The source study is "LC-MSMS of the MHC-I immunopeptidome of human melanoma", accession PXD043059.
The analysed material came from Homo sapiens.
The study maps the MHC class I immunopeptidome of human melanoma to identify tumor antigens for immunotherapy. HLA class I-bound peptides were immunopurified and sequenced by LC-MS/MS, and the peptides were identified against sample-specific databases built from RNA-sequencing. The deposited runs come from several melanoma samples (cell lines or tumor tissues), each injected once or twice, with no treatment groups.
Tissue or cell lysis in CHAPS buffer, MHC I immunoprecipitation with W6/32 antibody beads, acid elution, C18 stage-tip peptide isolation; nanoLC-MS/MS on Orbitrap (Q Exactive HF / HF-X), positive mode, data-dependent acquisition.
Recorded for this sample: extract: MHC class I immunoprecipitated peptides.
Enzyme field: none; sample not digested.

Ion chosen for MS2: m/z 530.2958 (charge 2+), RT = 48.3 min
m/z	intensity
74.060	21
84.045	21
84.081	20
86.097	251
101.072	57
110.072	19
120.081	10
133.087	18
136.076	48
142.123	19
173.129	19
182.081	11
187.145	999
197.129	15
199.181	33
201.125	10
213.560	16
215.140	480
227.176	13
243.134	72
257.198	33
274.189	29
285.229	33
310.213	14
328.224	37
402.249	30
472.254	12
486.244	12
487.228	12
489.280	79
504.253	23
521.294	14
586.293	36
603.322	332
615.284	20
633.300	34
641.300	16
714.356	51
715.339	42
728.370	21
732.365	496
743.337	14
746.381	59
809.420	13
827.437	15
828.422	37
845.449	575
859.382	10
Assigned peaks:
- a1, 74.06
- immonium E-H2O, 84.05
- immonium L/I, 86.10
- immonium Q, 101.07
- a2, 187.15
- b2-H2O, 197.13
- int. LL-CO, 199.18
- b2, 215.14
- int. LL, 227.18
- int. LE, 243.13
- y2, 274.19
- b3-H2O, 310.21
- b3, 328.22
- y3, 402.25
- y4-NH3, 472.25
- int. NSQR, 486.24
- y4, 489.28
- precursor-H2O(2+), 521.29
- y5-NH3, 586.29
- y5, 603.32
- y6-H2O, 714.36
- y6-NH3, 715.34
- y6, 732.37
- y7-H2O, 827.44
- y7-NH3, 828.42
- y7, 845.45
Match: TLLENSQRV
Confidence: high, 99%
Modifications: none; Monoisotopic mass: 1058.5720 Da; Backbone bonds with an ion: 6 of 8; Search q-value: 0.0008; Source protein: Spermatogenesis-associated protein 20 (SPATA20, Q8TB22); Position in protein: 211-219; Measured neutral mass: 1058.577 Da